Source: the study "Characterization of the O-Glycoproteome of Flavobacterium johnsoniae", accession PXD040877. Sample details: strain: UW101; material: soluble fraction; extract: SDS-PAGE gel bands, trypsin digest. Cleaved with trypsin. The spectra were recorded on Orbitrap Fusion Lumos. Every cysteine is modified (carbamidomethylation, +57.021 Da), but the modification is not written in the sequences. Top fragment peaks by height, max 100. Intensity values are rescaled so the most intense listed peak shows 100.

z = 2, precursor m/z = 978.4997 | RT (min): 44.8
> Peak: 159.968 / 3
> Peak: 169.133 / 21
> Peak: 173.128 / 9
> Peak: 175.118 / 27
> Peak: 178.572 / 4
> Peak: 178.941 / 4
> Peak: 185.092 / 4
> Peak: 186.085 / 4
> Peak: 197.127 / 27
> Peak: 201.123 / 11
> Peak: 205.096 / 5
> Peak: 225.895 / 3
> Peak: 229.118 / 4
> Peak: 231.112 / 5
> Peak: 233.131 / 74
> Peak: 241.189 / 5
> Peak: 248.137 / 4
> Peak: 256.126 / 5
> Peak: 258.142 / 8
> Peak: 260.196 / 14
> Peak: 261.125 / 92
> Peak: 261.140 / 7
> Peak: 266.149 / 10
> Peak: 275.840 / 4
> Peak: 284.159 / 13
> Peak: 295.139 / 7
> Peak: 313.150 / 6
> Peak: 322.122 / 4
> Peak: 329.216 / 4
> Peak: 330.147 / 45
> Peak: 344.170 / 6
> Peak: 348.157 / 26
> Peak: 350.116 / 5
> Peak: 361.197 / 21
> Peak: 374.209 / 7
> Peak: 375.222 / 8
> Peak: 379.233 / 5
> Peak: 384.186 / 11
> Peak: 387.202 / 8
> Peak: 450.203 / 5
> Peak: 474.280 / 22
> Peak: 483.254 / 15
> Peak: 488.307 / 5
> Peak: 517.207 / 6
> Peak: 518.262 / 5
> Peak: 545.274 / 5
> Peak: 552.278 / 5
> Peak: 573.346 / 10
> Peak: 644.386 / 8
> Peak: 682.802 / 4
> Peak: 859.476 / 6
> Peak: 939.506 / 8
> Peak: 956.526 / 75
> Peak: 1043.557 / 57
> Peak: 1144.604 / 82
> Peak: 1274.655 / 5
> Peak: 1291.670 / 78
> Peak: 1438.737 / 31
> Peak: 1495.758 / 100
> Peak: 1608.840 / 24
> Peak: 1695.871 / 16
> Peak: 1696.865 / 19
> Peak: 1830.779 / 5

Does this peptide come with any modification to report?
Yes. The peptide carries the following: oxidation on M1.

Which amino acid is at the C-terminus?
Arginine [R].

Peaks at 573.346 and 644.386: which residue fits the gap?
The difference is 71.040, which corresponds to alanine (A), residue mass 71.037.

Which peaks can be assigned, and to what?
175.12 -> y1+ +R, 361.20 -> y2+ +W, 474.28 -> y3+ +I, 573.35 -> y4+ +V, 644.39 -> y5+ +A, 859.48 -> y7+ +SQ, 956.53 -> y8+ +P, 1043.56 -> y9+ +S, 1144.60 -> y10+ +T, 1291.67 -> y11+ +F, 1438.74 -> y12+ +F, 1495.76 -> y13+ +G, 1608.84 -> y14+ +I, 1695.87 -> y15+ +S, 261.13 -> b2+ +M(+15.99)L, 348.16 -> b3+ +S, 518.26 -> b5+ +IG, 344.17 -> y2-NH3+, 939.51 -> y8-NH3+, 1274.66 -> y11-NH3+, 197.13 -> b2-CH4SO+, 284.16 -> b3-CH4SO+, 330.15 -> b3-H2O+, 233.13 -> a2+, 173.13 -> internal LS-CO, 185.09 -> internal SP, 201.12 -> internal LS, 205.10 -> internal GF, 258.14 -> internal SIG, 295.14 -> internal PSQ-H2O, 313.15 -> internal PSQ, 384.19 -> internal PSQA, 483.25 -> internal PSQAV, 1696.87 -> y15+ M+1

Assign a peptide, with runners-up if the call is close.
M(+15.99)LSIGFFTSPSQAVIWR (prob. 99%)

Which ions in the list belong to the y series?
y1, y2, y3, y4, y5, y7, y8, y9, y10, y11, y12, y13, y14 and y15.

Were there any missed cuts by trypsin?
None.